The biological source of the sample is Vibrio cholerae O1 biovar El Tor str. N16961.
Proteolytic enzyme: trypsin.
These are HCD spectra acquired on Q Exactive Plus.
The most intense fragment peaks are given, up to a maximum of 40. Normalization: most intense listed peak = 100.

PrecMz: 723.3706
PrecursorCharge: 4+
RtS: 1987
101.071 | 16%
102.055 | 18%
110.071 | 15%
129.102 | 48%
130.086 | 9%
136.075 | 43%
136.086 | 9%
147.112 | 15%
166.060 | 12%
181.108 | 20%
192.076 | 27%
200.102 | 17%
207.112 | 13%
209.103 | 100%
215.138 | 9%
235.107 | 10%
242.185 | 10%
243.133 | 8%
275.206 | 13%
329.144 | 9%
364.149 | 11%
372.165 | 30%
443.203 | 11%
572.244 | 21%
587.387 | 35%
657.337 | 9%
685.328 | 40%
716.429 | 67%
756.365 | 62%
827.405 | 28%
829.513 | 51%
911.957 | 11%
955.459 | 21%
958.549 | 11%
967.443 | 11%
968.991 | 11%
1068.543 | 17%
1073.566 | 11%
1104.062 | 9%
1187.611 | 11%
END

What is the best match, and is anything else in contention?
AHYAELAAQIDKTGAYNDEIEAQLKK [0.99]

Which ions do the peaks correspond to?
| m/z | ion |
|---|---|
| 147.11 | y1 +K |
| 275.21 | y2 +K |
| 587.39 | y5 +AQL |
| 716.43 | y6 +E |
| 829.51 | y7 +I |
| 958.55 | y8 +E |
| 1073.57 | y9 +D |
| 1187.61 | y10 +N |
| 911.96 | y16^2+ |
| 209.10 | b2 +AH |
| 372.17 | b3 +Y |
| 443.20 | b4 +A |
| 572.24 | b5 +E |
| 685.33 | b6 +L |
| 756.37 | b7 +A |
| 827.41 | b8 +A |
| 955.46 | b9 +Q |
| 1068.54 | b10 +I |
| 129.10 | y1-H2O |
| 130.09 | y1-NH3 |
| 181.11 | a2 |
| 657.34 | a6 |
| 200.10 | int(AQ) |
| 207.11 | int(YA-CO) |
| 215.14 | int(EL-CO) |
| 235.11 | int(YA) |
| 242.19 | int(LK) |
| 243.13 | int(EL) |
| 329.14 | int(EAQ) |
| 364.15 | int(YAE) |
| 101.07 | immonium Q |
| 102.06 | immonium E |
| 110.07 | immonium H |
| 136.08 | immonium Y |